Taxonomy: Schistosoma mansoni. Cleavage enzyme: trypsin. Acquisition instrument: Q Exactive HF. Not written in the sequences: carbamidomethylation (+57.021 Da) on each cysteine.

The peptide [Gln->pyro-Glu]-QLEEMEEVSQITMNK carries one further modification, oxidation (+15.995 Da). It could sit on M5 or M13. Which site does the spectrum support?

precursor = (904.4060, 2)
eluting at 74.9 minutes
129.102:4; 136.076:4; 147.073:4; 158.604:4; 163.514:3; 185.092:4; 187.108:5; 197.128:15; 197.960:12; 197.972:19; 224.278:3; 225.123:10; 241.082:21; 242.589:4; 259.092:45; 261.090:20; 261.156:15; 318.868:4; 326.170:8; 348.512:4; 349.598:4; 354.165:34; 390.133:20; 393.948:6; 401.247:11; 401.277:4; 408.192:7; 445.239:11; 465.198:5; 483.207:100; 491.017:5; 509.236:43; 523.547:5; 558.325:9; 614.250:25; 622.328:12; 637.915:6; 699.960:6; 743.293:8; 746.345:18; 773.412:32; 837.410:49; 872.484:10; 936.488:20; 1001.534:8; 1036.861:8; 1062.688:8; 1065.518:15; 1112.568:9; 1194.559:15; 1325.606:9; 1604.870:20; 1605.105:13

A modification at M13 accounts for y4 at 509.236, b5 at 614.250 and y7 at 837.410, whereas one at M5 does not. The modification is assigned to M13: [Gln->pyro-Glu]-QLEEMEEVSQITM[Oxidation]NK.

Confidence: confident, 99%
Annotated peaks:
129.102	y1-H2O
187.108	internal VS
197.128	a2
225.123	b2
241.082	internal EE-H2O
259.092	internal EE
261.090	internal EM
261.156	y2
326.170	a3
354.165	b3
390.133	internal EEM
408.192	y3
445.239	y4-CH4SO
465.198	b4-H2O
483.207	b4
509.236	y4
558.325	y5-CH4SO
614.250	b5
622.328	y5
743.293	b6
773.412	y7-CH4SO
837.410	y7
872.484	y8-CH4SO
936.488	y8
1065.518	y9
1194.559	y10
1325.606	y11